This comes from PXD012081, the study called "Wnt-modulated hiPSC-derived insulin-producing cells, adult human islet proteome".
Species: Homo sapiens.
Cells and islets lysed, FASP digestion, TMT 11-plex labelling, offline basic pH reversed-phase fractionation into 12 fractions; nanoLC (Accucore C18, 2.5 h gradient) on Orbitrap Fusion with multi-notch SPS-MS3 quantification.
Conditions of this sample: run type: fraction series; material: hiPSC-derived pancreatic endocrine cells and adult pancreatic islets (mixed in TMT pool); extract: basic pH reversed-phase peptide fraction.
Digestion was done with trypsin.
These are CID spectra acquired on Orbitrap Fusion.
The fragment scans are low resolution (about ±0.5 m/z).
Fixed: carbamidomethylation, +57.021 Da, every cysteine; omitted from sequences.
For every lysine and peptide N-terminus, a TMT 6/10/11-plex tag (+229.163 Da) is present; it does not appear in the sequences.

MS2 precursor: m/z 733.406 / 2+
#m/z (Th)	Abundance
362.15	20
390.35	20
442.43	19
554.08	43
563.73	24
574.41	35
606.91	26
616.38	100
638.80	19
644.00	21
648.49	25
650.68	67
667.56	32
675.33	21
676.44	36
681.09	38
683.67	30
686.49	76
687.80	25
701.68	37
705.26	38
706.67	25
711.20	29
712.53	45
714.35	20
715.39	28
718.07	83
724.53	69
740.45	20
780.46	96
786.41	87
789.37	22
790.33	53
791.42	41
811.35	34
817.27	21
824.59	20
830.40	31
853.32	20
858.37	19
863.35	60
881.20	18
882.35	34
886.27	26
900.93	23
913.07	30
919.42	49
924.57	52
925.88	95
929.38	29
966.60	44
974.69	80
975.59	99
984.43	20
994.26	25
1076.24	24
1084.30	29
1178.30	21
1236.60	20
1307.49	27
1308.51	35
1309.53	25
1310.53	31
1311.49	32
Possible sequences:
- CFAGDTLLAIR [good]
Formula: C62[13C]4H109N16[15N]O18S; Monoisotopic mass: 1464.7962 Da; Taxon: Homo sapiens; Neutral mass: 1464.797 Da
Peak assignments: 686.49 y6+; 858.37 y8+; 929.38 y9+; 390.35 b1+; 780.46 b5+; 863.35 b6-H2O+; 362.15 a1+; 724.53 prec-H2O++